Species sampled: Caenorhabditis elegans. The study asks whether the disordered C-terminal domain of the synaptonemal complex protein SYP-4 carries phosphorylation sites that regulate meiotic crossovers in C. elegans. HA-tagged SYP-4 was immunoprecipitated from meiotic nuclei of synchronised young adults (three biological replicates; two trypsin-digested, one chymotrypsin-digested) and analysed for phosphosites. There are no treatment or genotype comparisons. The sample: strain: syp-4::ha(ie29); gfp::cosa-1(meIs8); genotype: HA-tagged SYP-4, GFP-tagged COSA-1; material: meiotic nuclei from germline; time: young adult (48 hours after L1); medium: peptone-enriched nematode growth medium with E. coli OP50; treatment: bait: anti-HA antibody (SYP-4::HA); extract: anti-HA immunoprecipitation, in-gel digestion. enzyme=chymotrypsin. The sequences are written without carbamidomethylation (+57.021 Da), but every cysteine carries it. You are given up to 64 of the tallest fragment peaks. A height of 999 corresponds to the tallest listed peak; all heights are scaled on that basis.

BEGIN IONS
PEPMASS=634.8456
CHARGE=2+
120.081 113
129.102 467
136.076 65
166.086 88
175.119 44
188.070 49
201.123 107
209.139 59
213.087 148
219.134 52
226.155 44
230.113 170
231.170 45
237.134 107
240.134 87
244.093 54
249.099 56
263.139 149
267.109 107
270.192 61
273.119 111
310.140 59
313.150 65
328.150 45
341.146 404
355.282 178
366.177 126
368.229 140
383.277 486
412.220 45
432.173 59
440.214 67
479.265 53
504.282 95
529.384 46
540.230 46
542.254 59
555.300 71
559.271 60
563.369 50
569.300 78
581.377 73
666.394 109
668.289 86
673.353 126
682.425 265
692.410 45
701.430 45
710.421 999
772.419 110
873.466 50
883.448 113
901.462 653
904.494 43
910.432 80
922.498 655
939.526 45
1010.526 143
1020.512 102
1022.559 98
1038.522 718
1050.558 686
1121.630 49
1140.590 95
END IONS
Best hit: KSNTEIVEHVL
Confidence in the match: very high, 99%
Theoretical neutral mass: 1267.6772 Da; Mass error: -0.4 ppm; Bonds covered: 6 of 10; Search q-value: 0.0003; Protein match: Armadillo repeat-containing protein 4 (CELE_Y57A10A.27, Q9U210); Location: 223-233; Organism: Caenorhabditis elegans; Neutral mass: 1267.677 Da
Annotation: 231.170 (y2 +VL), 368.229 (y3 +H), 1140.590 (y10), 673.353 (b6), 772.419 (b7 +V), 901.462 (b8 +E), 1038.522 (b9 +H), 569.300 (b10^2 +V), 479.265 (y4-H2O), 313.150 (b3-NH3), 542.254 (b5-H2O), 883.448 (b8-H2O), 1020.512 (b9-H2O), 873.466 (a8), 1010.526 (a9), 366.177 (int VEH), 432.173 (int SNTE)